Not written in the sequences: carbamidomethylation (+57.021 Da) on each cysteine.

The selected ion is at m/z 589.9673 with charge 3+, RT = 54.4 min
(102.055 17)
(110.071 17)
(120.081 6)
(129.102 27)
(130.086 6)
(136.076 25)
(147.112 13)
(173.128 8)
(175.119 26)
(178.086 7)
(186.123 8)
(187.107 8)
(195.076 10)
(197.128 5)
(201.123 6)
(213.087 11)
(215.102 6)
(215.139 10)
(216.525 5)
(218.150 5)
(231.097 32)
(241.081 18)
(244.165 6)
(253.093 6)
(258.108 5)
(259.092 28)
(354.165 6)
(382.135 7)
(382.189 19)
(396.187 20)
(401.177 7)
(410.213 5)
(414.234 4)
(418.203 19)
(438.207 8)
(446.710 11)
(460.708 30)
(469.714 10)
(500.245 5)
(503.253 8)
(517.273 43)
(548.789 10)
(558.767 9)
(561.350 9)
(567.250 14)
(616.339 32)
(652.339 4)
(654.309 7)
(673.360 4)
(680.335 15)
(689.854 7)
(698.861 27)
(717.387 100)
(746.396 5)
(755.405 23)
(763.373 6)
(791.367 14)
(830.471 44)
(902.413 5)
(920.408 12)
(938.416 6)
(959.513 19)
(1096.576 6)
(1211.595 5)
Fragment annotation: nothing assigned
Shortlist: no reliable match

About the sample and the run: Metaproteogenomic study of filamentous chemosynthetic microbial biofilms at a shallow-water CO2/H2S gas vent, comparing a young biofilm (grown 4 days on glass slides) with an established filament community on rocks. One sample of each stage was analysed by label-free metaproteomics, with metagenomes used for protein identification. The sample: organism: microbial mat metagenome (Epsilon- and Gammaproteobacteria); material: filamentous microbial biofilm; setting: shallow-water marine gas vent, about 3 m depth; extract: total protein, Laemmli buffer and urea, in-gel trypsin digest; method: label-free nanoLC-MS/MS, C18, Q Exactive HF, data-dependent acquisition. The digestion used trypsin.